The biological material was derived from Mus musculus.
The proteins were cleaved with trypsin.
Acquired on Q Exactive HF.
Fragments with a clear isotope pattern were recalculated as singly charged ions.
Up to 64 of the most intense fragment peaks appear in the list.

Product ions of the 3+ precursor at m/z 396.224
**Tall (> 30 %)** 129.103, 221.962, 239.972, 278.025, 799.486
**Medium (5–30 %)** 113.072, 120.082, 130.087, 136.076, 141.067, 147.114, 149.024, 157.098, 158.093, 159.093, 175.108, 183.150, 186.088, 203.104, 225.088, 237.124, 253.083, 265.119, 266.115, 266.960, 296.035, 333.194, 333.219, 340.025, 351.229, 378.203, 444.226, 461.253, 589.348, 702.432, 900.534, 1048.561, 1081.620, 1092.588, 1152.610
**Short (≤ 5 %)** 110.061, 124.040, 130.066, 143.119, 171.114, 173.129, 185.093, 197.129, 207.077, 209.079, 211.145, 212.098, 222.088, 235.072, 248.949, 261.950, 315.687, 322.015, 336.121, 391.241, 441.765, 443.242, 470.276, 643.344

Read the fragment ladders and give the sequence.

Precursor m/z 396.224 at 3+ works out to 1185.650 Da neutral mass.

Series: y; read from: C-terminus; start: water plus a proton (19.018):
y1 147.114: +128.096 = K
y2 333.194: +186.080 = W
y3 461.253: +128.059 = Q
y4 589.348: +128.095 = K
y5 702.432: +113.084 = L/I
y6 799.486: +97.054 = P
y7 900.534: +101.048 = T
From the end of the y ladder to the whole peptide (MH+): 286.12 = a gap that this step does not resolve

The steps fix {286.12}TPLKQWK, where a mass stands for residues that they leave open. L stands for leucine or isoleucine, which have the same mass.

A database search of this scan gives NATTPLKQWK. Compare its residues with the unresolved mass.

286.12 Da is NAT, whose residues add up to 286.128.
Its calculated mass is 1185.651 Da, and the precursor gives 1185.650.

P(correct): 99%
Fragment annotation:
799.486,y6
129.103,y1-H2O
900.534,y7
158.093,a2
589.348,y4
130.087,y1-NH3
461.253,y3
147.114,y1
444.226,y3-NH3
702.432,y5
159.093,W immonium
333.194,y2
186.088,b2
441.765,y7-H2O++
443.242,y3-H2O